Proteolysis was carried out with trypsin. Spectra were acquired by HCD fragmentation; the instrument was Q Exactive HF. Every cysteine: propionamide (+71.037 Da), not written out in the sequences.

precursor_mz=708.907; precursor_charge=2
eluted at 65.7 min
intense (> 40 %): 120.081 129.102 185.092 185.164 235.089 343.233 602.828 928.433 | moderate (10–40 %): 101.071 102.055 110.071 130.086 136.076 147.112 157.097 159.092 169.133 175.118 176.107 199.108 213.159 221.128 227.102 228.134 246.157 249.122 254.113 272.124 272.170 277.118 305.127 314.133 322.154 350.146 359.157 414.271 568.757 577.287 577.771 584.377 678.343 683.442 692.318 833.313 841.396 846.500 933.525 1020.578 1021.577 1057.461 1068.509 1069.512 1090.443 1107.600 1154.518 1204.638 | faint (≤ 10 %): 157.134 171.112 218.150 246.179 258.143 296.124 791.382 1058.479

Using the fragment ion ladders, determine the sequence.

A neutral mass of 1415.799 Da follows from the precursor at m/z 708.907 with charge 2+.

With water plus a proton (19.018) as the starting point, the y ladder from the C-terminus reads:
y1 147.112: +128.094 = K
y2 246.179: +99.067 = V
y3 343.233: +97.054 = P
y4 414.271: +71.038 = A
y6 584.377: +170.106 = a gap, perhaps A + V, or G + L/I
y7 683.442: +99.065 = V
y8 846.500: +163.058 = Y
y9 933.525: +87.025 = S
y11 1107.600: +174.075 = perhaps S + S
y12 1204.638: +97.038 = P
Remainder from the last y ion to MH+: 212.17 = a gap, perhaps L/I + V

What the steps support is [gap 212.17]P[gap 174.075]SYV[gap 170.106]APVK; they leave the rest open.

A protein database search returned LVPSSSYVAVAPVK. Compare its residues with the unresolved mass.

212.17 Da is LV, whose residues add up to 212.152.
174.075 Da is SS, whose residues add up to 174.064.
170.106 Da is AV, whose residues add up to 170.106.
The peptide's calculated mass is 1415.802 Da.

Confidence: 0.99
Fragment annotation: 129.102 y(1)-H2O; 130.086 y(1)-NH3; 136.076 imm(Y); 147.112 y(1); 185.164 a(2); 213.159 b(2); 246.179 y(2); 254.113 int PSS-H2O; 272.124 int PSS; 343.233 y(3); 359.157 int PSSS; 414.271 y(4); 584.377 y(6); 602.828 y(12)^2; 683.442 y(7); 846.500 y(8); 933.525 y(9); 1020.578 y(10); 1021.577 y(10)+i; 1107.600 y(11); 1204.638 y(12)